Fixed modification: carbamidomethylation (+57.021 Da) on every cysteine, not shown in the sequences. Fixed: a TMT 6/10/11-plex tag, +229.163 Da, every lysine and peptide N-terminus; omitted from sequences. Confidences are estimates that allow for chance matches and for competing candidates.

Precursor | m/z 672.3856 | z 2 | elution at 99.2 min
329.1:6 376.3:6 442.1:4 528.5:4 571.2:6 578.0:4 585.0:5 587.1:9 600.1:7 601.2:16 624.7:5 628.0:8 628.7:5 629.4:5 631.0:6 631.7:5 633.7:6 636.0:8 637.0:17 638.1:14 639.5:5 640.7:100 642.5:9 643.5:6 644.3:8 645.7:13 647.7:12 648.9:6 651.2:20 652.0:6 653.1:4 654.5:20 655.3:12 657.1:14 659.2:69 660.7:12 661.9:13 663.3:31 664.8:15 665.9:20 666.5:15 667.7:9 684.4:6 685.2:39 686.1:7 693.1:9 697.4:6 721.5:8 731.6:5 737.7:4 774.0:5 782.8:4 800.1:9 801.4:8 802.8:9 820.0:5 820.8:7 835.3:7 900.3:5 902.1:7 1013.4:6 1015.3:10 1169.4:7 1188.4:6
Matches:
* VLQDWNALR (confidence 98%)
Mods: only the fixed ones
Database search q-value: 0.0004
Protein match: E3 ubiquitin-protein ligase UBR5 (Ubr5, Q80TP3)
Residues: 1326-1334
Measured neutral mass: 1342.757 Da
Order not fixed by the main ion series: Q3-D4, W5-L8
Peaks accounted for: 659.2 [y5], 685.2 [b4], 663.3 [precursor-H2O²⁺], 1015.3 [y8], 1169.4 [b8], 686.1 [b4 13C], 329.1 [b1], 442.1 [b2]

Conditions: Taxonomy: Mus musculus. The digest was prepared with trypsin. Fragmentation: CID. Fragment m/z values are accurate only to about 0.5.